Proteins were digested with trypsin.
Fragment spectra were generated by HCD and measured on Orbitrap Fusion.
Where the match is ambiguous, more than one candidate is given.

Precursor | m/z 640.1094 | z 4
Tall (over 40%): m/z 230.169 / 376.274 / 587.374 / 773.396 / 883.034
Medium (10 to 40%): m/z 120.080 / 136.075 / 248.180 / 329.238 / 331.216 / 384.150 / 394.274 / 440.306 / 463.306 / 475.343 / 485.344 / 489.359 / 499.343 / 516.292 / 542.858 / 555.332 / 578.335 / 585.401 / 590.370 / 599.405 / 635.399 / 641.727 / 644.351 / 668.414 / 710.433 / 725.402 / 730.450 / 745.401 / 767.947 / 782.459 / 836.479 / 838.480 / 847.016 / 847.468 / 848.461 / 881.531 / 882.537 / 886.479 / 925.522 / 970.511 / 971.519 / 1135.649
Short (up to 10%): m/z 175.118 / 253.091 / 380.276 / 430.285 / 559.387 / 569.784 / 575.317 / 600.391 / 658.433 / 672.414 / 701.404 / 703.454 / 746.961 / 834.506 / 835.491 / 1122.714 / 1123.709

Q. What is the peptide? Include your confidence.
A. (+229.16)-GTQAGEIHDLK(+229.16)DMLDVK(+229.16) - very strong

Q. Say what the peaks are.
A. 230.169 intact tag, 376.274 y1, 773.396 b6, 475.343 y2, 767.947 y9 2+, 886.479 b7, 836.479 y10 2+, 590.370 y3, 644.351 b5, 745.401 a6, 710.433 y8 2+, 516.292 b3, 575.317 b12 3+, 569.784 b9 2+, 703.454 y4, 701.404 int DLK(+229.16)D